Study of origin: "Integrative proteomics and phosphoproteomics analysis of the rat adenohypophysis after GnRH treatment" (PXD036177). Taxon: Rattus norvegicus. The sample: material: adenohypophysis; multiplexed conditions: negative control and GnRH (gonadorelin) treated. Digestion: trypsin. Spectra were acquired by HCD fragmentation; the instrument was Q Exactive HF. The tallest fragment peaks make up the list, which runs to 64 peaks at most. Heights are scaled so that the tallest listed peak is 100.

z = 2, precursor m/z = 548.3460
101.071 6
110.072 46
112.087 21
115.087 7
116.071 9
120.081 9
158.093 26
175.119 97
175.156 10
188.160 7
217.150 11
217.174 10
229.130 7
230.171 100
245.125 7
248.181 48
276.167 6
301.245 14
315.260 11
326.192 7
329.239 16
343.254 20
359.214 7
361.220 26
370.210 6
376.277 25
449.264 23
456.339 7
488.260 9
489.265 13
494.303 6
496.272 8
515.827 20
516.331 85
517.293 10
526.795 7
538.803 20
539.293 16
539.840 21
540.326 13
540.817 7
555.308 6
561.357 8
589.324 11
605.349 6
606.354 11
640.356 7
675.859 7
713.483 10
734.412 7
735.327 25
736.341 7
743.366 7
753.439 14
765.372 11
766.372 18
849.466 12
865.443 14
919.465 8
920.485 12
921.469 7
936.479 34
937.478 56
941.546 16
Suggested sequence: [TMT6plex]-LLVASHAR [secure]
Theoretical neutral mass: 1094.6763 Da | Backbone bonds with an ion: 4 of 7 | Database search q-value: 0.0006 | Protein: E3 ubiquitin-protein ligase UBR4 (Ubr4, Q2TL32) | Neutral mass: 1094.677 Da
Assignments: 175.119 y1 | 640.356 y6 | 753.439 y7 | 343.254 b1 | 456.339 b2 | 713.483 b5 | 158.093 y1-NH3 | 229.130 y2-NH3 | 315.260 a1 | 539.840 parent-NH3(2+) | 110.072 imm H | 112.087 imm R-NH3 | 230.171 tag ion